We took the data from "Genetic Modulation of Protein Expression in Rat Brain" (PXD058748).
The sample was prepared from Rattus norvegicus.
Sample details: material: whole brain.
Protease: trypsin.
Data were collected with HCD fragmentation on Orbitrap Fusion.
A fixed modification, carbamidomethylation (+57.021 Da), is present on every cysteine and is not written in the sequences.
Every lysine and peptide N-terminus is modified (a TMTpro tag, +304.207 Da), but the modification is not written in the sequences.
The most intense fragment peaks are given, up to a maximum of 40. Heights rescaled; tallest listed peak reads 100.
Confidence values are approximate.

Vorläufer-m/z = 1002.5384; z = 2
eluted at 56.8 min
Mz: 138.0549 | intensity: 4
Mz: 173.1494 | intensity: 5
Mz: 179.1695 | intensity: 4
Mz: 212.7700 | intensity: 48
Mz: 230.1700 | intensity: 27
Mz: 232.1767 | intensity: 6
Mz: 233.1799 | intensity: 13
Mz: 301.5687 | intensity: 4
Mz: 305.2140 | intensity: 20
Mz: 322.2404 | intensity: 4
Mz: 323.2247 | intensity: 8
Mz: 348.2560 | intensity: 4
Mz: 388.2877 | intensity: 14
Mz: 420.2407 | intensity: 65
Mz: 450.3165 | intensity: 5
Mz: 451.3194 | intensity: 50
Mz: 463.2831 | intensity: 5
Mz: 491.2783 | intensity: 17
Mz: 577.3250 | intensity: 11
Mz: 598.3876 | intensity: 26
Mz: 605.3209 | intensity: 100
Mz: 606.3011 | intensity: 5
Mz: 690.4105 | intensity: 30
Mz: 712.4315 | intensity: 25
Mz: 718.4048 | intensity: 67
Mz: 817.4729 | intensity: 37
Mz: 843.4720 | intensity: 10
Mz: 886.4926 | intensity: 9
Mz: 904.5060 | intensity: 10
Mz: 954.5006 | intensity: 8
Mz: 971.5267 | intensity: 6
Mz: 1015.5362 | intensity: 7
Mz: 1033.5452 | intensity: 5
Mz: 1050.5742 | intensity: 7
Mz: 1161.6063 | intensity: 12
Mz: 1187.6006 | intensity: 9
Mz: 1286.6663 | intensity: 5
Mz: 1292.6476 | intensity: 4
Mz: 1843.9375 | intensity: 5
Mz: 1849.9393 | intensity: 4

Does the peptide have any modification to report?
Negative.

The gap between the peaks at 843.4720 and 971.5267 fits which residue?
A gap of 128.0547 fits glutamine (Q), residue mass 128.0586.

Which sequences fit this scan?
DANIVSEQMNFK (very high)

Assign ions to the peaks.
451.3194 = y1 | 598.3876 = y2 | 712.4315 = y3 | 843.4720 = y4 | 971.5267 = y5 | 1187.6006 = y7 | 1286.6663 = y8 | 420.2407 = b1 | 491.2783 = b2 | 605.3209 = b3 | 718.4048 = b4 | 817.4729 = b5 | 904.5060 = b6 | 1033.5452 = b7 | 1161.6063 = b8 | 1292.6476 = b9 | 954.5006 = y5-NH3 | 886.4926 = b6-H2O | 1015.5362 = b7-H2O | 463.2831 = a2 | 577.3250 = a3 | 690.4105 = a4 | 305.2140 = cleaved tag

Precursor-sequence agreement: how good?
The theoretical value, m/z 1002.5394, yields a relative error of -1.0 ppm.

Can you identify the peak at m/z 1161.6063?
The ion b8 accounts for m/z 1161.6063: the first 8 residues (DANIVSEQ), charge 1+.

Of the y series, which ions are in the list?
y1, y2, y3, y4, y5, y7 and y8.